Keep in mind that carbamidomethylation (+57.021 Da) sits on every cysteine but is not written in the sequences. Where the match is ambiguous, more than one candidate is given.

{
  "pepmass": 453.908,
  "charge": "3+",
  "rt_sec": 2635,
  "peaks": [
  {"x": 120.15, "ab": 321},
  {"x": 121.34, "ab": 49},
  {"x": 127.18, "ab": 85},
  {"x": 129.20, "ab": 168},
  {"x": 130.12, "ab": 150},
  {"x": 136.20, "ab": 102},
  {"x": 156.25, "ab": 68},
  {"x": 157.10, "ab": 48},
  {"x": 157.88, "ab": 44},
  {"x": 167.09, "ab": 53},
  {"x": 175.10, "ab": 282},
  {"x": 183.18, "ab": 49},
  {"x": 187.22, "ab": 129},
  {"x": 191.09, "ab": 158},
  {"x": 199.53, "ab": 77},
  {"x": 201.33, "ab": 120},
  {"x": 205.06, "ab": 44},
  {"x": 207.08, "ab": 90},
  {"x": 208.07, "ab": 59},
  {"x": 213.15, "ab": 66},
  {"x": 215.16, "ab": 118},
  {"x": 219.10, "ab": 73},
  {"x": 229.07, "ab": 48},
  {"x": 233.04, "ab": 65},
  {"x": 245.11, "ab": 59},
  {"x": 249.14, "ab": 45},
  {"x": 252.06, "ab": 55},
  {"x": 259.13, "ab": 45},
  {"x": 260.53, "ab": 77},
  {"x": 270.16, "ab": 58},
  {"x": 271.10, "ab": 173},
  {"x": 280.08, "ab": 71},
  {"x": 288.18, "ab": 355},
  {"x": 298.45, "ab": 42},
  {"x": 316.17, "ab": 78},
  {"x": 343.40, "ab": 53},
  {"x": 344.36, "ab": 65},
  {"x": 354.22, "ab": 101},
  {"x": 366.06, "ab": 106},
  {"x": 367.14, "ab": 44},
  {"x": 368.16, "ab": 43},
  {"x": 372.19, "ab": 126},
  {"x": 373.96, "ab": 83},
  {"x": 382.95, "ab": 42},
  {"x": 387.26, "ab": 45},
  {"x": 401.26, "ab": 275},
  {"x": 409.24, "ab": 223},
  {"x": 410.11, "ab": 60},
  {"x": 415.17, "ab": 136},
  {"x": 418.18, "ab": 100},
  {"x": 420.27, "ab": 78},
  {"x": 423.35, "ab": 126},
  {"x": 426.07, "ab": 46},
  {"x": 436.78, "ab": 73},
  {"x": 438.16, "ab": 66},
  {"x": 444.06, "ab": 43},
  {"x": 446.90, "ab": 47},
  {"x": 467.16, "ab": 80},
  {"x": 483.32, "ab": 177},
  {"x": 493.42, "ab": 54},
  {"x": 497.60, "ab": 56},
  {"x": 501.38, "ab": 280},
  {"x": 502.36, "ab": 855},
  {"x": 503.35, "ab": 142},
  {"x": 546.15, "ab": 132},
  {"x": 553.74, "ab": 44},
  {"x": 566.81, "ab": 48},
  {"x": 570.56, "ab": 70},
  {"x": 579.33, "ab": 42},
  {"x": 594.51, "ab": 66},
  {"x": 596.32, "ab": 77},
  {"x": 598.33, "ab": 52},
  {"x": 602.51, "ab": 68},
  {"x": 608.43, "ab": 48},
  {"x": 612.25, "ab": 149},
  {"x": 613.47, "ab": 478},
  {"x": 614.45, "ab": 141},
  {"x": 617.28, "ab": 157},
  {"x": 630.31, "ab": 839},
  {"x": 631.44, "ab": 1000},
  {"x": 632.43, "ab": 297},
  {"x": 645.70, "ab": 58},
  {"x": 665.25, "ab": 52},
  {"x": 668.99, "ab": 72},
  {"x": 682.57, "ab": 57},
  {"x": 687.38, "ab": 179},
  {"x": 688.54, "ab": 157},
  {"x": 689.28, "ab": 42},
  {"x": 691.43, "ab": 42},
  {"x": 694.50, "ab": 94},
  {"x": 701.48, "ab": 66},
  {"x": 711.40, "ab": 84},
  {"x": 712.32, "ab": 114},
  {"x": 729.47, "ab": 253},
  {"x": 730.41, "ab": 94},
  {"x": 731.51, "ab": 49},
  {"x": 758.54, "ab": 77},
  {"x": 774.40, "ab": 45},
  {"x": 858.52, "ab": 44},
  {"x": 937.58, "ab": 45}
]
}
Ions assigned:
y1	175.10
y2	288.18
y3	401.26
y3^2+	201.33
y4	502.36
y5	631.44
y6^2+	366.06
b3^2+	129.20
b4	372.19
b5	501.38
b6	630.31
b7	729.47
b8	858.52
y5-H2O	613.47
b4-H2O	354.22
b5-H2O	483.32
b6-H2O	612.25
b7-H2O	711.40
y4 M+1	503.35
y5-H2O M+1	614.45
y5 M+1	632.43
Peptide call: KGADEEVETILR
Conf.: 0.99
Other candidates: nothing close
Calculated monoisotopic mass: 1358.7042 Da; Share of listed intensity explained: 50%; Cleavages seen: 9 of 11; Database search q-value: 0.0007; Protein: GTPase Era (era, A0AAX3WLM6); Order not fixed by the main ion series: K1-A3

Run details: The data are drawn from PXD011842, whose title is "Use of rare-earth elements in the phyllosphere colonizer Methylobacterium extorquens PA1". Organism of origin: Methylorubrum extorquens PA1. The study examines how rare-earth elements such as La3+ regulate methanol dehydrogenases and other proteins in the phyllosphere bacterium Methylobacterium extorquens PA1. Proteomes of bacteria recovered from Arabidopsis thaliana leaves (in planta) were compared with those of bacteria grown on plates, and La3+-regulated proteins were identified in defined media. Recorded for this sample: strain: PA1; material: bacterial cells. Digested with trypsin. Fragmentation was carried out by HCD, with Orbitrap Fusion as the instrument. Expect fragment mass errors of up to 0.5 m/z.